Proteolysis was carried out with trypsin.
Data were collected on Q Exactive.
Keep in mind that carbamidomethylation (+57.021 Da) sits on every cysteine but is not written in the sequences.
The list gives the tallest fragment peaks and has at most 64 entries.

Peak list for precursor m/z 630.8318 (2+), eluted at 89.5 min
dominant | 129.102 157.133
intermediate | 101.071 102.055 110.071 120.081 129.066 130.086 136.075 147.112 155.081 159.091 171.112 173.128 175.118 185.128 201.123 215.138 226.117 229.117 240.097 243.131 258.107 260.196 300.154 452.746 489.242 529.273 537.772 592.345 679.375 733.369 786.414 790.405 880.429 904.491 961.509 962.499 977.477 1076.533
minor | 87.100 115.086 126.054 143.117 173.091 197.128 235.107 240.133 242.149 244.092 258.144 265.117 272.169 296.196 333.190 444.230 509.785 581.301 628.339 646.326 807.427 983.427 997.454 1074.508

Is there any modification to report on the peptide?
Modifications to report: none.

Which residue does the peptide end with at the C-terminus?
The residue is lysine (K).

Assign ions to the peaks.
101.07 → immonium Q
120.08 → immonium F
129.10 → y1-H2O
130.09 → y1-NH3
147.11 → y1
157.13 → a2
185.13 → b2
260.20 → y2
300.15 → b3
444.23 → y8-NH3²⁺
452.75 → y8²⁺
592.35 → y5
679.38 → y6
790.41 → y7-NH3
807.43 → y7
904.49 → y8
961.51 → y9
1076.53 → y10

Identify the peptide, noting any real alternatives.
ALDGPQSGFQLK
Conf.: near certain, 99%